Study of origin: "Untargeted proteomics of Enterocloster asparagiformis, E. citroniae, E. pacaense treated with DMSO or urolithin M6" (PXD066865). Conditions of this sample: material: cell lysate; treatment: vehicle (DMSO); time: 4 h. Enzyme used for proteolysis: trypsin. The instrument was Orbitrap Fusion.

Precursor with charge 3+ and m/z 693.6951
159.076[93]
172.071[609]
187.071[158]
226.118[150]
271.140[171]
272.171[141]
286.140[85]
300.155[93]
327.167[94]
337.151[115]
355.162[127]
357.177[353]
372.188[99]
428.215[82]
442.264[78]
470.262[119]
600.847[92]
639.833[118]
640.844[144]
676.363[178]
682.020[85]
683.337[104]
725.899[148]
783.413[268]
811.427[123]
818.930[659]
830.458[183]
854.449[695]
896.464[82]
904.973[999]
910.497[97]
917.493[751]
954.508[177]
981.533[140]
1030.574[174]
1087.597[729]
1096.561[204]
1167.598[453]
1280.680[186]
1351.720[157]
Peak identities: y6 (683.337); y7 +K (811.427); y8 +V (910.497); y9 +A (981.533); y10 +D (1096.561); y11 +A (1167.598); y12 +I (1280.680); y12++ (640.844); y13 +A (1351.720); y13++ (676.363); y14++ +V (725.899); y15++ +D (783.413); y16++ +A (818.930); y17++ +A (854.449); y18++ +T (904.973); y19++ +V (954.508); b2 +GN (172.071); b3 +V (271.140); b4 +T (372.188); y18-NH3++ (896.464); b4-NH3 (355.162); int. AD-CO (159.076); int. AD (187.071); int. ADV (286.140); int. IAD (300.155); int. AADV (357.177)
Sequence: GNVTAADVAIADAVKNTSFSK
Certainty: near certain
Formula: C89H147N25O32; Theoretical neutral mass: 2078.0644 Da; Precursor mass error: -0.4 ppm; Matched intensity: 69%; Bonds covered: 14 of 20; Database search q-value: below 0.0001; Precursor neutral mass: 2078.063 Da